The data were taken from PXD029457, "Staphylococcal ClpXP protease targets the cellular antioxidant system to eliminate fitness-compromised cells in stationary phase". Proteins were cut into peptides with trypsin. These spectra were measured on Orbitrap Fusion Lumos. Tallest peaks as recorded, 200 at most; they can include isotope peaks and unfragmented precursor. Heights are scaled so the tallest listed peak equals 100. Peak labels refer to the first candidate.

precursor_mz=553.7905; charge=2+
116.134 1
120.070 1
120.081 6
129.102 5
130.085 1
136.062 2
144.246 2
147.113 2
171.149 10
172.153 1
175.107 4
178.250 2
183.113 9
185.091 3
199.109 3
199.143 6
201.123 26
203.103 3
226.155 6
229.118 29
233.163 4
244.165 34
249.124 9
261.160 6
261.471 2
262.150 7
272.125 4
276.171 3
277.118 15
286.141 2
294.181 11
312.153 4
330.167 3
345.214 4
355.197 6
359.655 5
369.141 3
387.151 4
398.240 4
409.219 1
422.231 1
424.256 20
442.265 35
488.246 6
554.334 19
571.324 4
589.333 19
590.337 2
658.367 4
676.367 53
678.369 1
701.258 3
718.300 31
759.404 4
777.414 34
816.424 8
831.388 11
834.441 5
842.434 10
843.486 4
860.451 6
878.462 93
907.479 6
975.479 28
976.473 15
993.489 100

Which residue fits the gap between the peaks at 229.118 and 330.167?
The gap is 101.049, which matches threonine (T), residue mass 101.048.

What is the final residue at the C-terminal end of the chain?
The residue is lysine (K).

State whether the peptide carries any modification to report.
No reportable modification.

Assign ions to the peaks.
imm F at 120.081; y1-H2O at 129.102; y1-NH3 at 130.085; y1 at 147.113; TT-CO internal at 175.107; TT-H2O internal at 185.091; PT internal at 199.109; a2 at 201.123; TT internal at 203.103; y2-H2O at 226.155; b2 at 229.118; y2 at 244.165; b3-H2O at 312.153; b3 at 330.167; y3 at 345.214; y4-H2O at 424.256; y4 at 442.265; y9-H2O++ at 488.246; y5-H2O at 571.324; y5 at 589.333; y5 isotope at 590.337; y6 at 676.367; y7-H2O at 759.404; y7 at 777.414; y8-H2O at 860.451; y8 at 878.462; y9-H2O at 975.479; y9 at 993.489

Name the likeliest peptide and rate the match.
  IDTTSFPTPK	confident

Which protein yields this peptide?
Phosphoribosylformylglycinamidine cyclo-ligase (purM, P67721), residues 265 to 274.

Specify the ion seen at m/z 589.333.
That peak, m/z 589.333, is y5: the last 5 residues (FPTPK), charge 1+.

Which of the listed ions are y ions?
y1, y2, y3, y4, y5, y6, y7, y8 and y9.

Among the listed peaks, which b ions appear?
b2 and b3.